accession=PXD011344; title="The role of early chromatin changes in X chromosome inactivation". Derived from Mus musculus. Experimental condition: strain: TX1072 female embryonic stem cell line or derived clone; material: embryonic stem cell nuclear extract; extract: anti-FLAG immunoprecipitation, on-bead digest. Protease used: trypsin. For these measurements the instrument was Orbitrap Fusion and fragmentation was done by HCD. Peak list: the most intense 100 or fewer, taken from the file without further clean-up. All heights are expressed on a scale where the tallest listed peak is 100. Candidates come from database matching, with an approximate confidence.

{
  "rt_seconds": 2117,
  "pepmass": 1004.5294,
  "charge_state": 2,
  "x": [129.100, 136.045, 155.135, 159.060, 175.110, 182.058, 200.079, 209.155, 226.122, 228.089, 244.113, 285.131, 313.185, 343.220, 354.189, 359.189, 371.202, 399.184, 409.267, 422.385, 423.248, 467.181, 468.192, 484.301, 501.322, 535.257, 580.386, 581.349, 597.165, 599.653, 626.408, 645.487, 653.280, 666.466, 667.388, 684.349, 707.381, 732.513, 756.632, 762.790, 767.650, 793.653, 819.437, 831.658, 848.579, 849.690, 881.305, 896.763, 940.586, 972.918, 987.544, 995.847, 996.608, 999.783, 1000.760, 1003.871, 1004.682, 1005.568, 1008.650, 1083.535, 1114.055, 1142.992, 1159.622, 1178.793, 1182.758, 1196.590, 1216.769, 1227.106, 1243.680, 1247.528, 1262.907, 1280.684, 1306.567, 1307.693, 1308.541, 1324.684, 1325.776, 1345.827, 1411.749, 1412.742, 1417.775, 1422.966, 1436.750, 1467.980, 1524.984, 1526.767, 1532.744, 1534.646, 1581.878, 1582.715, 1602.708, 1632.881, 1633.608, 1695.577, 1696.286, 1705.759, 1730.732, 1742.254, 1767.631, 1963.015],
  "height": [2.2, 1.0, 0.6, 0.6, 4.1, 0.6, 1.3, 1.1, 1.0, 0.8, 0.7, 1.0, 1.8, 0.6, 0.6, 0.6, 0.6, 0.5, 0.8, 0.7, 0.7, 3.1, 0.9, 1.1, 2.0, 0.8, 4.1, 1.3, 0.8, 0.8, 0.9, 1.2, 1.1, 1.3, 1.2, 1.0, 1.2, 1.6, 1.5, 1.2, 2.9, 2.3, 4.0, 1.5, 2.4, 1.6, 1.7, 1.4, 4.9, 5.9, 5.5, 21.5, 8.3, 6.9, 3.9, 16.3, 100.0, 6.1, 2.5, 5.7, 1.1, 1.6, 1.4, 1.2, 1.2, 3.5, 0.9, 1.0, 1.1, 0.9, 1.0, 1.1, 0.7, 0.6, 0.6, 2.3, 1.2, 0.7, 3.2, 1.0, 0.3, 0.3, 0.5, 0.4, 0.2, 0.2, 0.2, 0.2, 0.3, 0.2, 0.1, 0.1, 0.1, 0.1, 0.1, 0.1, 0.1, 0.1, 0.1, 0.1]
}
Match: QALNGLSQLTYSSGSPTKR
Est. probability: 0.90
Mods: none
Calculated monoisotopic mass: 2007.0385 Da
Explained intensity: 9%
Bonds covered: 8 of 18
Measured neutral mass: 2007.044 Da
Matched peaks: 501.32 (y4), 819.44 (y8), 1083.54 (y10), 1196.59 (y11), 1324.68 (y12), 1411.75 (y13), 1581.88 (y15), 313.19 (b3), 684.35 (b7), 484.30 (y4-NH3), 1307.69 (y12-NH3), 1412.74 (y13 13C)